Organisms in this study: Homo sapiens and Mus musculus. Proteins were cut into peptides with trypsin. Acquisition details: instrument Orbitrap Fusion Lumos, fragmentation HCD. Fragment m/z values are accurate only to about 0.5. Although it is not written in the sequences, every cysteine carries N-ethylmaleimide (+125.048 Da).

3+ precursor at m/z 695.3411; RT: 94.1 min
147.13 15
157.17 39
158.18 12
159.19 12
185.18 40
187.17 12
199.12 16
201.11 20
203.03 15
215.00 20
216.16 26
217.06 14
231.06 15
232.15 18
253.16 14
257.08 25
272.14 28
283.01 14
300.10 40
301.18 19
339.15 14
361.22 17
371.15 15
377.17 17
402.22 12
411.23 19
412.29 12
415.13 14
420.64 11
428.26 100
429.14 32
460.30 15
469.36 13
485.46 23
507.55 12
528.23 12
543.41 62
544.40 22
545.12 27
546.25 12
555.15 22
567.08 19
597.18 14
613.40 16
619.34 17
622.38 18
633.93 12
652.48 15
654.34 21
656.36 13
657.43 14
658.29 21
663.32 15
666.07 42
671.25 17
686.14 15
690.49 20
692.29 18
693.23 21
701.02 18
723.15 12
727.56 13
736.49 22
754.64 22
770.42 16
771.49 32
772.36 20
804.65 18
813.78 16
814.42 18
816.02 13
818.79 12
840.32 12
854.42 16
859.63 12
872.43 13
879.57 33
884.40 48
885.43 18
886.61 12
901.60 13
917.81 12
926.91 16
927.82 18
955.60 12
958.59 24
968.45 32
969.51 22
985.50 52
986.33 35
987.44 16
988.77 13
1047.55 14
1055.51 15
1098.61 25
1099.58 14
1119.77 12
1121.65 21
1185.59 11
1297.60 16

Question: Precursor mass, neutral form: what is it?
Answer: Evaluating 3 × (m/z − 1.00728) gives 2083.001 Da.

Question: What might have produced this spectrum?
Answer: ACADATLSQITNNIDPVGR, 99%

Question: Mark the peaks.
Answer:
m/z 157.17: y1-H2O
m/z 232.15: y2
m/z 272.14: a2 or y5(2+)
m/z 300.10: b2
m/z 371.15: b3
m/z 411.23: y4-NH3
m/z 428.26: y4
m/z 429.14: y4 iso1
m/z 543.41: y5
m/z 544.40: y5 iso1
m/z 656.36: y6
m/z 657.43: y12(2+)
m/z 658.29: b6
m/z 770.42: y7
m/z 771.49: b14(2+)
m/z 840.32: b8-H2O
m/z 884.40: y8
m/z 885.43: y8 iso1
m/z 926.91: b17(2+)
m/z 955.60: b18(2+)
m/z 968.45: b9-H2O or y9-NH3
m/z 985.50: y9
m/z 986.33: y9 iso1
m/z 1098.61: y10